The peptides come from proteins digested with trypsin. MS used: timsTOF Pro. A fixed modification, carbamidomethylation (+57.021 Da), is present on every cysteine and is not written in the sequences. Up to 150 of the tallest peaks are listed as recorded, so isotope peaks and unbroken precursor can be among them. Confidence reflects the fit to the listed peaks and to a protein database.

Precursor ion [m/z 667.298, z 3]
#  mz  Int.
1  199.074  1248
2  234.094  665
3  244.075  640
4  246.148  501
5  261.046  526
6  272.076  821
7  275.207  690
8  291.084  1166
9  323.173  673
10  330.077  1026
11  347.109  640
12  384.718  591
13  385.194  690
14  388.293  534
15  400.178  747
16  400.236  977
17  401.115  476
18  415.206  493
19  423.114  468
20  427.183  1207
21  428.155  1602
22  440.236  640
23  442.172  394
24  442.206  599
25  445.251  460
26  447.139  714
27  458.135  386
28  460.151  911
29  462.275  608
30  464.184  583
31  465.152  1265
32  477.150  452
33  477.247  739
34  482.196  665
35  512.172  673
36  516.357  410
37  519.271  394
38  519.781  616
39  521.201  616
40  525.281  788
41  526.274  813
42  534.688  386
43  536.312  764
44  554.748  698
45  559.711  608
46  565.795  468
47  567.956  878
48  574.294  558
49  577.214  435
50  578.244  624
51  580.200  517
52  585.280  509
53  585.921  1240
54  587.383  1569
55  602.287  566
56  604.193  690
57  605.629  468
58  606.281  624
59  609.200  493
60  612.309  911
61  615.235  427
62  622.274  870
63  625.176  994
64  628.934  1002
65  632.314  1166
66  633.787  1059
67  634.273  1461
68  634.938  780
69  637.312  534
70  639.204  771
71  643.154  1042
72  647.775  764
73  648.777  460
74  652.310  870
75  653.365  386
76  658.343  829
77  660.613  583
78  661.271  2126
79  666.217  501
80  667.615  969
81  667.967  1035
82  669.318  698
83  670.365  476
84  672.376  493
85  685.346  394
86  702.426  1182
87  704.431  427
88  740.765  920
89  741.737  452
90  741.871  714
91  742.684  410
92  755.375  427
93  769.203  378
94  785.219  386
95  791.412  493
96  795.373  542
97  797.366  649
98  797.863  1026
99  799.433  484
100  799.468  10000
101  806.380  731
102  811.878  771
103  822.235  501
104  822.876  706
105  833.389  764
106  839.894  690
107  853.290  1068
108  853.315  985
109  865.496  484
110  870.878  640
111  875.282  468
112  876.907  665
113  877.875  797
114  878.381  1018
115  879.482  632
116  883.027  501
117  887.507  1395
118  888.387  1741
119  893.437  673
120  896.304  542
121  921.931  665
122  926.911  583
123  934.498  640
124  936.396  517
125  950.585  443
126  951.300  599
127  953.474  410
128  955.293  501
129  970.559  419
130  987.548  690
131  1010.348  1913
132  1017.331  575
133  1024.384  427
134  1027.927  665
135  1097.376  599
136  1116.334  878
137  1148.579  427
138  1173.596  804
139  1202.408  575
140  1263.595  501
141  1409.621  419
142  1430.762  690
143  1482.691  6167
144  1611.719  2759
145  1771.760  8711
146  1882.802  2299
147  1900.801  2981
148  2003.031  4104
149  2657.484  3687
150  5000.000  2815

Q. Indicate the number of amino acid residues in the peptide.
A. A total of 17 residues.

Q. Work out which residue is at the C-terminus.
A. Lysine (K)

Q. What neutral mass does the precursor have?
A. By the relation M = (m/z − 1.00728) × 3, M is 1998.872 Da.

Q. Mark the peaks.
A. 275.207 y2 +KK, 388.293 y3 +I, 516.357 y4 +Q, 587.383 y5 +A, 702.426 y6 +D, 799.468 y7 +P, 400.236 y7²⁺, 987.548 y9 +TS, 574.294 y10²⁺ +C, 1482.691 y13 +GYD, 1611.719 y14 +E, 806.380 y14²⁺, 1771.760 y15 +C, 1900.801 y16 +E, 634.273 y16³⁺, 853.315 b7, 797.366 y14-H2O²⁺, 797.863 y14-NH3²⁺, 877.875 y15-NH3²⁺, 1882.802 y16-H2O, 653.365 int PDAQIK, 878.381 y15-NH3²⁺ iso1

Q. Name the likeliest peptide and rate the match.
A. VECEGYDCTSPDAQIKK
Probability: 0.99
Runners-up: -